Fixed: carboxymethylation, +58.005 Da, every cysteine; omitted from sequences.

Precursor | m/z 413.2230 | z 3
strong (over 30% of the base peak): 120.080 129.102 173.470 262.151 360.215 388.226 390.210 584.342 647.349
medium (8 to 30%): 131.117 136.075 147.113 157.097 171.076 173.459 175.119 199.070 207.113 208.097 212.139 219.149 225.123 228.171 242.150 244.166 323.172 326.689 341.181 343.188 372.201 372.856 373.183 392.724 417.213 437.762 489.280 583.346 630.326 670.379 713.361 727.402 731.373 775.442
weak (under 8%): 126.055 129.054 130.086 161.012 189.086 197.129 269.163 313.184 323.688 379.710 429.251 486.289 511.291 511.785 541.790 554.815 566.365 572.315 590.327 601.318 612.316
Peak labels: 120.080 immonium F | 175.119 y(1) | 189.086 a(2) | 199.070 b(2)-H2O | 262.151 y(2) | 372.201 y(3)-H2O | 373.183 y(3)-NH3 | 379.710 y(7)-NH3++ | 388.226 y(7)++ | 390.210 y(3) | 429.251 y(8)-NH3++ | 437.762 y(8)++ | 489.280 y(4) | 511.291 y(9)++ | 554.815 y(10)++ | 572.315 y(5)-H2O | 590.327 y(5) | 630.326 b(6)-H2O | 647.349 y(6) | 731.373 b(7)-H2O | 775.442 y(7)
Rank 1: ESFVKGTVQSR
Est. probability: 99%
Modifications: none
Matched intensity: 37%
Backbone bonds with an ion: 10 of 10
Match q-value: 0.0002
Order taken from the database: none

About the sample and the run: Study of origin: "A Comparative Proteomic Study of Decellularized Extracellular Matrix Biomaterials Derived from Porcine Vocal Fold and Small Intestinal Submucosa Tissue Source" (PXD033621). Sample from Sus scrofa. Experimental condition: material: vocal fold; treatment: native (not decellularized). The proteins had been digested by trypsin. Instrument = Orbitrap Fusion.